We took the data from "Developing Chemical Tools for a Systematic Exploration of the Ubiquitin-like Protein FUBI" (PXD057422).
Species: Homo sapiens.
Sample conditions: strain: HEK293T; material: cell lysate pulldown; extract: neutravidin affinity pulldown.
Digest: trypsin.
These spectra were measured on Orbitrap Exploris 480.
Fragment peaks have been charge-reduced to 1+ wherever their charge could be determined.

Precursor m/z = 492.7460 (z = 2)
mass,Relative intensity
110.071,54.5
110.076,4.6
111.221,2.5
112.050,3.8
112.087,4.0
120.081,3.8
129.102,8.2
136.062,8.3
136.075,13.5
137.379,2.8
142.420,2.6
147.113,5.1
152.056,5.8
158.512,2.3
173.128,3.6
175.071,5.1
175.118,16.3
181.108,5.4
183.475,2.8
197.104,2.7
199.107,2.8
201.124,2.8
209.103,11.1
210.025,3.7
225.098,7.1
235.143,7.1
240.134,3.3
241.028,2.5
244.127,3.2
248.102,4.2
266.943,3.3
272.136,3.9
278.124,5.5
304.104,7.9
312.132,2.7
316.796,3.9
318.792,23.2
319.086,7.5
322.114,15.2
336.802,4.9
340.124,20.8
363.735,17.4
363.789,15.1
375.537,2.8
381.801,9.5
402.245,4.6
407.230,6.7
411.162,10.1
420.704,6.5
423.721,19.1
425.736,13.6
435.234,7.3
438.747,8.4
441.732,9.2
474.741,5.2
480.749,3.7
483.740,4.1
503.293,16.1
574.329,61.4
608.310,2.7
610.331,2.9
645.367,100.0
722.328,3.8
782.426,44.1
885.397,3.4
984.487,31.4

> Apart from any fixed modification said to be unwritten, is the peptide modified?
Nope.

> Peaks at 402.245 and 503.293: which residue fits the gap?
Here the gap is 101.048, a match for threonine (T) with its residue mass of 101.048.

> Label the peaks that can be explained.
- 645.367: y6
- 574.329: y5
- 110.071: imm. H
- 782.426: y7
- 984.487: parent
- 340.124: b3
- 175.118: y1
- 503.293: y4
- 322.114: b3-H2O
- 209.103: internal HA
- 411.162: b4
- 435.234: y8 2+
- 225.098: internal SH
- 181.108: internal HA-CO
- 175.071: a2
- 402.245: y3
- 483.740: parent-H2O 2+
- 112.087: imm. R-NH3
- 272.136: y2-NH3
- 244.127: internal AAT
- 197.104: internal SH-CO
- 312.132: a3

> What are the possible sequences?
DSHAATLNR
ID confidence: very high, 99%
Other candidates: none